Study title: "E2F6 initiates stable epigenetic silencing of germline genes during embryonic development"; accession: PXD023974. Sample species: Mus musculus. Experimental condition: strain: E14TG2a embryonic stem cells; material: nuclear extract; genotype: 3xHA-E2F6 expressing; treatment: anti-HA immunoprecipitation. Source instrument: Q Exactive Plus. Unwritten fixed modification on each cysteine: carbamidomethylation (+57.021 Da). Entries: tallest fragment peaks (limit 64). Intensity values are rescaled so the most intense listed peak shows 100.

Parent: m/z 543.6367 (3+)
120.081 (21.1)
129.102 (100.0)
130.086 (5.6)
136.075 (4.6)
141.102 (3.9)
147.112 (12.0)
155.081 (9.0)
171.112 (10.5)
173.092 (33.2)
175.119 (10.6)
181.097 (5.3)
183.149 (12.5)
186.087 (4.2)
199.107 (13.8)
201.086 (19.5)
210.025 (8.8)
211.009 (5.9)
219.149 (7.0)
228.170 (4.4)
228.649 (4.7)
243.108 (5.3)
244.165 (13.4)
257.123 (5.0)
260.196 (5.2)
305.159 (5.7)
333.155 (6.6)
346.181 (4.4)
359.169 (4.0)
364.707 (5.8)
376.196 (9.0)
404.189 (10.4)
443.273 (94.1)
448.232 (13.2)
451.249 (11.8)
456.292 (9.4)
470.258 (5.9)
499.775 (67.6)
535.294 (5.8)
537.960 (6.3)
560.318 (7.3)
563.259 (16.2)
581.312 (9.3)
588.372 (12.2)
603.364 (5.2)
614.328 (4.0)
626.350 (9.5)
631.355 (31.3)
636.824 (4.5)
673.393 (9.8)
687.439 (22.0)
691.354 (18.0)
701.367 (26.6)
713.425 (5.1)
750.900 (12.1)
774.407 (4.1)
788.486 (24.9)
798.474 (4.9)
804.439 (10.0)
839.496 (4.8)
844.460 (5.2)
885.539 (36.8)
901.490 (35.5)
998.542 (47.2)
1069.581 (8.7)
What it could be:
- KVGGAFAPPLKDLCR (99%)
Calculated mass: 1627.8868 Da
Share of listed intensity explained: 40%
Backbone bonds with an ion: 10 of 14
Species: Mus musculus
Precursor neutral mass: 1627.888 Da
Residues the ladder does not order: G3-F6, L13-C14
Peak labels: 120.081 imm F | 175.119 y1 | 186.087 internal GGA | 228.170 b2 | 333.155 internal GGAF | 346.181 y5++ | 364.707 b8++ | 448.232 y3 | 451.249 y7++ | 499.775 y8++ | 535.294 y9++ | 537.960 precursor-NH3+++ | 560.318 b6 | 563.259 y4 | 603.364 a7 | 614.328 b7-NH3 | 631.355 b7 | 691.354 y5 | 701.367 y13++ | 750.900 y14++ | 804.439 y6 | 901.490 y7 | 998.542 y8 | 1069.581 y9